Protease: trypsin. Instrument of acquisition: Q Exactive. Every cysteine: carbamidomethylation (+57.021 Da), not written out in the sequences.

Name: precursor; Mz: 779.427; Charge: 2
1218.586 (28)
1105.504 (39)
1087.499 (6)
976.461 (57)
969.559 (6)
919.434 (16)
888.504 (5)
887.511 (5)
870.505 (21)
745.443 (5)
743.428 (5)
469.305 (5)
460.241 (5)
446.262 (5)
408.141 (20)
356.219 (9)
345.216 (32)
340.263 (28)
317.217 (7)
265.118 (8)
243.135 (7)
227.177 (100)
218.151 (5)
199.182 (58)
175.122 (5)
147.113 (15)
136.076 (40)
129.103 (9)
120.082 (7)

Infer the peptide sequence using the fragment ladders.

The precursor appears at m/z 779.427 with charge 2+; its neutral mass is 1556.839 Da.

With water plus a proton (19.018) as the starting point, the y ladder from the C-terminus reads:
y1 147.113: +128.095 = K
y2 218.151: +71.038 = A
y3 317.217: +99.066 = V
y4 446.262: +129.045 = E
y? 919.434: +473.172 = a gap (residues unknown)
y? 976.461: +57.027 = G
y? 1105.504: +129.043 = E
y? 1218.586: +113.082 = L/I
Spacing between the final y ion and MH+: 339.26 = a gap (residues unknown)

Reading from the N-terminal end, the b series starts at a proton (1.007):
b2 227.177: +226.170 = maybe L/I + L/I
b3 340.263: +113.086 = L/I

Sequence with mass gaps: [gap 226.170]LLEG[gap 473.172]EVAK. Any L could be I.

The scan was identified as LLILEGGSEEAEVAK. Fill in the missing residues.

226.170 = LL (calculated 226.168)
473.172 = GSEEA (calculated 473.176)
The peptide's calculated mass is 1556.830 Da.

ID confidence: 0.99
Interpreted peaks: b2 227.177 | a2 199.182 | y10 976.461 | y11 1105.504 | b3 340.263 | y12 1218.586 | y9 919.434 | y1 147.113 | internal ILE 356.219 | y1-18 129.103 | y3 317.217 | internal LE 243.135 | y11-18 1087.499 | y2 218.151 | y4 446.262 | internal LILE 469.305